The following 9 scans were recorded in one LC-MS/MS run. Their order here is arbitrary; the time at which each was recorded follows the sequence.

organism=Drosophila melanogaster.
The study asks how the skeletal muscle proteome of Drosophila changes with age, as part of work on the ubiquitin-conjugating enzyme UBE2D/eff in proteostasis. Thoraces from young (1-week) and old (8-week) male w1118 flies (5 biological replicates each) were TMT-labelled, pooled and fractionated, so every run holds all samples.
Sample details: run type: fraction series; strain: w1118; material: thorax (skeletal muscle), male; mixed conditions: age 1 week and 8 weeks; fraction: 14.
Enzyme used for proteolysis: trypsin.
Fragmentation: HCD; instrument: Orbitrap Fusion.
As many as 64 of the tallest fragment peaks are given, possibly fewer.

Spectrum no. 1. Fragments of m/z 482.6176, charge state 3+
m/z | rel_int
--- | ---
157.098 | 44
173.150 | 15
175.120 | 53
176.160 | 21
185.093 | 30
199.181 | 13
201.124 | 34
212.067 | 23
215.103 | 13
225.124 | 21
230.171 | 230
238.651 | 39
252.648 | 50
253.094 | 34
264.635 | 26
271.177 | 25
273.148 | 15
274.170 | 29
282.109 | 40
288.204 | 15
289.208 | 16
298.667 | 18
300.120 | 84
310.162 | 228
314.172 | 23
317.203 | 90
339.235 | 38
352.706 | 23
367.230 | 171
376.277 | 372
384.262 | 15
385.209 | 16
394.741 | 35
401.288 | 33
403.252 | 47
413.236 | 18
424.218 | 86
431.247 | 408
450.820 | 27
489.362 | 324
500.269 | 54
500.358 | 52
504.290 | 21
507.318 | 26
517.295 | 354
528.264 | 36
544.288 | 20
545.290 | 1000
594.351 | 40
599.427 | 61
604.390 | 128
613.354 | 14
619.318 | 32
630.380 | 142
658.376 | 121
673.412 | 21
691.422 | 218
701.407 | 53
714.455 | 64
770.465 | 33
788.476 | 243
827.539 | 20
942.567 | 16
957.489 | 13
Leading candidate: [TMT6plex]-HHDIDVVLIR
Posterior probability: 99%
Alternatives: -
Ions assigned: y1 +R = 175.120, y2 +I = 288.204, y3 +L = 401.288, y4 +V = 500.358, y5 +V = 599.427, y6 +D = 714.455, y7 +I = 827.539, y8 +D = 942.567, b1 +[TMT6plex]-H = 367.230, b2 +H = 504.290, b2 2+ = 252.648, b3 +D = 619.318, b3 2+ = 310.162, b5 2+ +ID = 424.218, y2-NH3 = 271.177, y3-NH3 = 384.262, a1 = 339.235, tag ion = 230.171
Looks chimeric with: [TMT6plex]-SNNLPSDIK[TMT6plex]/3 at m/z 482.62, with y1 = 376.277, b2 = 431.247, y2 = 489.362, b3 = 545.290, y3 = 604.390, b4 = 658.376, y4 = 691.422, y5 = 788.476, b7 = 957.489
Recorded at 43.1 min

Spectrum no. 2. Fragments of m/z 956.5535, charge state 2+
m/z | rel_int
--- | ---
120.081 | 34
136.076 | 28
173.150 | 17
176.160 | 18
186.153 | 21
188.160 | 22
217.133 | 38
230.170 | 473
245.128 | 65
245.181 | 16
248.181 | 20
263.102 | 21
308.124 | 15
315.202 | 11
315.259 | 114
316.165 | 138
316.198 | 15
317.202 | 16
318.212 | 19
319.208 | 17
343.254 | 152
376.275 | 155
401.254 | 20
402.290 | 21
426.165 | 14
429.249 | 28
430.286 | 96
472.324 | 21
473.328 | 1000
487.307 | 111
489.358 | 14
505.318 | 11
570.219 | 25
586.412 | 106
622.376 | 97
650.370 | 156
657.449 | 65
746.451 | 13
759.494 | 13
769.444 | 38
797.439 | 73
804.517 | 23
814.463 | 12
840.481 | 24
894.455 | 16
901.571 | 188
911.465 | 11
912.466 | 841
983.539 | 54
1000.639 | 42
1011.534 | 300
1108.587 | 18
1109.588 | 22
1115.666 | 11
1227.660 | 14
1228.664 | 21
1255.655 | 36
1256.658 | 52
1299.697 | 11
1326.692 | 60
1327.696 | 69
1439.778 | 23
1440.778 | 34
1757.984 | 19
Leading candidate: [TMT6plex]-LSGYFDVPFALPK[TMT6plex]
Posterior probability: 99%
Alternatives: -
Ions assigned: y1 +K[TMT6plex] = 376.275, y2 +P = 473.328, y3 +L = 586.412, y4 +A = 657.449, y5 +F = 804.517, y6 +P = 901.571, y7 +V = 1000.639, y8 +D = 1115.666, b1 +[TMT6plex]-L = 343.254, b2 +S = 430.286, b3 +G = 487.307, b4 +Y = 650.370, b5 +F = 797.439, b6 +D = 912.466, b7 +V = 1011.534, b8 +P = 1108.587, b9 +F = 1255.655, b10 +A = 1326.692, b11 +L = 1439.778, b6-H2O = 894.455, a1 = 315.259, a2 = 402.290, a4 = 622.376, a5 = 769.444, a7 = 983.539, a9 = 1227.660, internal PF-CO = 217.133, internal PF = 245.128, internal FD = 263.102, internal SGY = 308.124, internal PFA = 316.165, internal YFD = 426.165, internal PFAL = 429.249, immonium F = 120.081, immonium Y = 136.076, tag ion = 230.170, b8 isotope = 1109.588, b9 isotope = 1256.658, b10 isotope = 1327.696, b11 isotope = 1440.778
Recorded at 136.9 min

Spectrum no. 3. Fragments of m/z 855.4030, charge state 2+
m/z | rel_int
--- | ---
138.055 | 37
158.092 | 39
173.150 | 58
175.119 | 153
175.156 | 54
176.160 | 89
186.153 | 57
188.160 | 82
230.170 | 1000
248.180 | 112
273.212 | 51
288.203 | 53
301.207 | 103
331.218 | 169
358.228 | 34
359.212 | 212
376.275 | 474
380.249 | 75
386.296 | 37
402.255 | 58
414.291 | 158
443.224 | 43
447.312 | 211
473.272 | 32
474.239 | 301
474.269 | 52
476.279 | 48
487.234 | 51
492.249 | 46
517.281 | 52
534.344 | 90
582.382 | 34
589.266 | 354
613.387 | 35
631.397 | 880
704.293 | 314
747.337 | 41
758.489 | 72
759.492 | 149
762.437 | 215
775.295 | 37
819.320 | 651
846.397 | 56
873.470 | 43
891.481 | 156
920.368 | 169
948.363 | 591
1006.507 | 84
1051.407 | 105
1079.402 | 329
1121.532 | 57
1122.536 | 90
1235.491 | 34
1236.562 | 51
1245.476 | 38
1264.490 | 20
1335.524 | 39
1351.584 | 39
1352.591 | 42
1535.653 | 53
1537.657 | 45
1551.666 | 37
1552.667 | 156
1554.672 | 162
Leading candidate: [TMT6plex]-EDDDDEMPSAK[TMT6plex]
Posterior probability: 99%
Alternatives: -
Ions assigned: y1 +K[TMT6plex] = 376.275, y2 +A = 447.312, y3 +S = 534.344, y4 +P = 631.397, y5 +M = 762.437, y6 +E = 891.481, y7 +D = 1006.507, y8 +D = 1121.532, y9 +D = 1236.562, y10 +D = 1351.584, b1 +[TMT6plex]-E = 359.212, b2 +D = 474.239, b3 +D = 589.266, b4 +D = 704.293, b5 +D = 819.320, b6 +E = 948.363, b7 +M = 1079.402, y4-H2O = 613.387, y6-H2O = 873.470, b9-H2O = 1245.476, a1 = 331.218, a6 = 920.368, a7 = 1051.407, parent-H2O 2+ = 846.397, tag ion = 230.170, y10 isotope = 1352.591
Recorded at 33.5 min

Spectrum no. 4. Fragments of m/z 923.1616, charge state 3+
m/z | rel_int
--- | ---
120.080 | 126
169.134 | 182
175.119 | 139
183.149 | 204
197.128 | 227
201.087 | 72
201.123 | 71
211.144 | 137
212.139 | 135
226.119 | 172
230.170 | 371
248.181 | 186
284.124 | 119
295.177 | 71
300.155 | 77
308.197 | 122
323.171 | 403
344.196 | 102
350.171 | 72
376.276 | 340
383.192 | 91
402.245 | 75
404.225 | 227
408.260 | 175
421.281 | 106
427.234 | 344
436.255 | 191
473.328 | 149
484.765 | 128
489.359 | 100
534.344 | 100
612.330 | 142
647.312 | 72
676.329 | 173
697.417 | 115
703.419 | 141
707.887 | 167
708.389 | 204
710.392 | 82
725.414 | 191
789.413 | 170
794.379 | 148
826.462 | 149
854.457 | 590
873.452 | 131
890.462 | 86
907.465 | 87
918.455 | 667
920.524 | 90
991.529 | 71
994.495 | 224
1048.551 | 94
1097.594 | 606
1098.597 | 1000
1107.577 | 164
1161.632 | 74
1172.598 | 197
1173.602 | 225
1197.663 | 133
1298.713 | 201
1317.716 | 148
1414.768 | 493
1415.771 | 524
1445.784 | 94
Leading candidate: [TMT6plex]-M[Oxidation]GNAGLEPPQLPPILSLFAGDQTR
Posterior probability: 99%
Alternatives: -
Ions assigned: y1 +R = 175.119, y3 +QT = 404.225, y6 +AGD = 647.312, y7 +F = 794.379, y8 +L = 907.465, y9 +S = 994.495, y10 +L = 1107.577, y12 +PI = 1317.716, y13 +P = 1414.768, y13 2+ = 707.887, b5 = 676.329, b6 +L = 789.413, b7 +E = 918.455, b5-CH4SO = 612.330, b6-CH4SO = 725.414, b7-CH4SO = 854.457, a7 = 890.462, internal GLE = 300.155, internal LPP = 308.197, internal PPQ = 323.171, internal LPPI = 421.281, internal PPQL = 436.255, immonium F = 120.080, tag ion = 230.170, y13 2+ isotope = 708.389, y13 isotope = 1415.771
Recorded at 143.2 min

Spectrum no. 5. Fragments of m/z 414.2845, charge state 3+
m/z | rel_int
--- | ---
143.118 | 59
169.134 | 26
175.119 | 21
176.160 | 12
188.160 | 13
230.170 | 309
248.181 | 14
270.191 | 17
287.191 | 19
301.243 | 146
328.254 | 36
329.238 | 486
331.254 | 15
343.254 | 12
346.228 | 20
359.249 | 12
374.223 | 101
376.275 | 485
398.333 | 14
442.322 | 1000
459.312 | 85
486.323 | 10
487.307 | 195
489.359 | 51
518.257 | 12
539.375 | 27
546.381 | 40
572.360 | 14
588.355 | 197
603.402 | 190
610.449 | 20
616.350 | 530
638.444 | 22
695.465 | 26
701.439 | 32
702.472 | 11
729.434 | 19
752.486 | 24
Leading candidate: [TMT6plex]-VLPVGGIK[TMT6plex]
Posterior probability: 99%
Alternatives: -
Ions assigned: y1 +K[TMT6plex] = 376.275, y2 +I = 489.359, y3 +G = 546.381, y4 +G = 603.402, y5 +V = 702.472, b1 +[TMT6plex]-V = 329.238, b2 +L = 442.322, b3 +P = 539.375, b4 +V = 638.444, b5 +G = 695.465, b6 +G = 752.486, y1-NH3 = 359.249, a1 = 301.243, a4 = 610.449, tag ion = 230.170
Recorded at 79.9 min

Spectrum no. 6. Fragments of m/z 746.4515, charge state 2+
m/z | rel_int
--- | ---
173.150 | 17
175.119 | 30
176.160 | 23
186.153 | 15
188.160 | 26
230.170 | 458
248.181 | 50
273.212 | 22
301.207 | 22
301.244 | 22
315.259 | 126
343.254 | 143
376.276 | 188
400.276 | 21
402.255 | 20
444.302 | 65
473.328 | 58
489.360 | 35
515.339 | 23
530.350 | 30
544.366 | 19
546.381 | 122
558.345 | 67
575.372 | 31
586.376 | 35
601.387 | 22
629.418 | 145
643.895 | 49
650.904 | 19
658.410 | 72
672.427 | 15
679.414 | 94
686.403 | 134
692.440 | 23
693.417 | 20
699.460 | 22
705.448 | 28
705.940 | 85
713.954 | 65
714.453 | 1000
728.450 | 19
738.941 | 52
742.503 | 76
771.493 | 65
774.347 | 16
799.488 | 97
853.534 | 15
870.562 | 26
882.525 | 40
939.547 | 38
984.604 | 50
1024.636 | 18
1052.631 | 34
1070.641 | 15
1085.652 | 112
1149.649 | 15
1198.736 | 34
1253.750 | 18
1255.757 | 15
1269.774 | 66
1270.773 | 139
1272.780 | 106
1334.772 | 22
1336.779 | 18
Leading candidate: [TMT6plex]-ITNQLM[Oxidation]GLK[TMT6plex]
Posterior probability: 99%
Alternatives: -
Ions assigned: y1 +K[TMT6plex] = 376.276, y2 +L = 489.360, y3 +G = 546.381, y4 +M[Oxidation] = 693.417, y8 = 1149.649, b1 +[TMT6plex]-I = 343.254, b2 +T = 444.302, b3 +N = 558.345, b4 +Q = 686.403, b5 +L = 799.488, y4-CH4SO = 629.418, y5-CH4SO = 742.503, y6-CH4SO = 870.562, y7-CH4SO = 984.604, y8-CH4SO = 1085.652, b6-CH4SO = 882.525, b7-CH4SO = 939.547, b8-CH4SO = 1052.631, a1 = 315.259, a3 = 530.350, a4 = 658.410, a5 = 771.493, parent-CH4SO 2+ = 714.453, tag ion = 230.170
Recorded at 69.0 min

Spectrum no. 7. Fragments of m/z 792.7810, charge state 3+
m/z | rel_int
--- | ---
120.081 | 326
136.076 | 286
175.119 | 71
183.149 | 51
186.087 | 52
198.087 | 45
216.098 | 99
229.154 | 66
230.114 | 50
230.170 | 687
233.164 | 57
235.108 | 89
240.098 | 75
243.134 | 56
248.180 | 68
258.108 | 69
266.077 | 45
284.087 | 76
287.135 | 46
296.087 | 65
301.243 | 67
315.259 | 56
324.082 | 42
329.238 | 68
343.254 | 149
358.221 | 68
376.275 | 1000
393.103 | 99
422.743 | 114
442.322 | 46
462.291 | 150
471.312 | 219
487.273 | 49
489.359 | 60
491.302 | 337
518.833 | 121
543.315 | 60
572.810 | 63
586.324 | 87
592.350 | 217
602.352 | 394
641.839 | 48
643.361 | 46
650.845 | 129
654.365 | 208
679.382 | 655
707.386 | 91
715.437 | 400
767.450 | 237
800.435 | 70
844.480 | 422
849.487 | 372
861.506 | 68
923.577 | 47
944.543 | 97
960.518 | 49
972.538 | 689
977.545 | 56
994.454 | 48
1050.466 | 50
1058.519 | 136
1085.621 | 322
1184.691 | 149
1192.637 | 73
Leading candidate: [TMT6plex]-LQMLEQLVNTQGISTDK[TMT6plex]
Posterior probability: 99%
Alternatives: -
Ions assigned: y1 +K[TMT6plex] = 376.275, y2 +D = 491.302, y3 +T = 592.350, y4 +S = 679.382, y6 +GI = 849.487, y7 +Q = 977.545, y9 +NT = 1192.637, b1 +[TMT6plex]-L = 343.254, b2 +Q = 471.312, b3 +M = 602.352, b4 +L = 715.437, b5 +E = 844.480, b6 +Q = 972.538, b7 +L = 1085.621, b8 +V = 1184.691, y7-NH3 = 960.518, a1 = 315.259, a6 = 944.543, internal QG = 186.087, internal NT-H2O = 198.087, internal NT = 216.098, internal TQ = 230.114, internal EQ-H2O = 240.098, internal LE = 243.134, internal EQ = 258.108, internal TQG = 287.135, tag ion = 230.170
Recorded at 128.6 min

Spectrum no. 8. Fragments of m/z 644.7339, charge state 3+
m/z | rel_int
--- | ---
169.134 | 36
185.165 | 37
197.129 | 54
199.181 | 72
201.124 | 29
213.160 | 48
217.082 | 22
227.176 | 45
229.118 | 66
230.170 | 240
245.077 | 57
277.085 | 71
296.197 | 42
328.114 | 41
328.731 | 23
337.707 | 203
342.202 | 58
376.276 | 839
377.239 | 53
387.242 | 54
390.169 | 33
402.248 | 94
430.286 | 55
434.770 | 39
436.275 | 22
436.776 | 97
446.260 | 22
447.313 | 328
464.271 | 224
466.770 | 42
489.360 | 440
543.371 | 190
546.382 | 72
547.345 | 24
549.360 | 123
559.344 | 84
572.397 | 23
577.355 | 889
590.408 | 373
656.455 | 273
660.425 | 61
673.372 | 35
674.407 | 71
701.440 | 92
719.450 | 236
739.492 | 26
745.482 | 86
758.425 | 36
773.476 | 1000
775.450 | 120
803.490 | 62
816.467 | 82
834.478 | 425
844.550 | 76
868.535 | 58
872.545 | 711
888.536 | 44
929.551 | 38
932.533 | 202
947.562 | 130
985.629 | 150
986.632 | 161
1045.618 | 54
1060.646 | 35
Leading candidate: [TMT6plex]-FSIPVVLLDETLK[TMT6plex]
Posterior probability: 99%
Alternatives: -
Ions assigned: y1 +K[TMT6plex] = 376.276, y2 +L = 489.360, y3 +T = 590.408, y4 +E = 719.450, y5 +D = 834.478, y6 +L = 947.562, y7 +L = 1060.646, b1 +[TMT6plex]-F = 377.239, b2 +S = 464.271, b3 +I = 577.355, b4 +P = 674.407, b5 +V = 773.476, b6 +V = 872.545, b7 +L = 985.629, y3-H2O = 572.397, y4-H2O = 701.440, y5-H2O = 816.467, y6-H2O = 929.551, b2-H2O = 446.260, b3-H2O = 559.344, a2 = 436.275, a3 = 549.360, a5 = 745.482, a6 = 844.550, internal PV-CO = 169.134, internal VL-CO = 185.165, internal PV = 197.129, internal LL-CO = 199.181, internal SI = 201.124, internal VL = 213.160, internal DE-CO = 217.082, internal LL = 227.176, internal LD = 229.118, internal DE = 245.077, internal PVV = 296.197, internal LLD = 342.202, tag ion = 230.170, b7 isotope = 986.632
Recorded at 143.6 min

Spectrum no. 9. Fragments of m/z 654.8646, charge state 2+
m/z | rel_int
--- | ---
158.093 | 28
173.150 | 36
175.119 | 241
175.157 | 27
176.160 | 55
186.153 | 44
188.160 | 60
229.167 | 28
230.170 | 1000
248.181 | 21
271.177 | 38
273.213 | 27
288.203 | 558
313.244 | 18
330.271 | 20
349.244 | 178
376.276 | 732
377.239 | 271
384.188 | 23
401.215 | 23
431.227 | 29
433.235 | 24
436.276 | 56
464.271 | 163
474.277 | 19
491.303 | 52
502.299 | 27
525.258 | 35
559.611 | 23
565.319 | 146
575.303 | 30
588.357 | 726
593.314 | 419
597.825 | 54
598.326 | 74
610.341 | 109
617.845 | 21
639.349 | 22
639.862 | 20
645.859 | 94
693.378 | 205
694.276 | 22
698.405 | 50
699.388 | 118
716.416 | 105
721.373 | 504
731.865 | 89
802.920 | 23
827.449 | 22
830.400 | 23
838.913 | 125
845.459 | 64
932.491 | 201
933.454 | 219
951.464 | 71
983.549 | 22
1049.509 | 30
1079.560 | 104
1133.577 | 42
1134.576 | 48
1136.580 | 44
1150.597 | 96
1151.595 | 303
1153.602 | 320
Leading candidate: [TMT6plex]-FSEQPDK[TMT6plex]
Posterior probability: 99%
Alternatives: -
Ions assigned: y1 +K[TMT6plex] = 376.276, y2 +D = 491.303, y3 +P = 588.357, y4 +Q = 716.416, y5 +E = 845.459, y6 +S = 932.491, b1 +[TMT6plex]-F = 377.239, b2 +S = 464.271, b3 +E = 593.314, b4 +Q = 721.373, b6 +PD = 933.454, y2-NH3 = 474.277, y4-H2O = 698.405, y4-NH3 = 699.388, y5-H2O = 827.449, b3-H2O = 575.303, a1 = 349.244, a2 = 436.276, a3 = 565.319, a4 = 693.378, parent-H2O 2+ = 645.859, tag ion = 230.170
Recorded at 35.3 min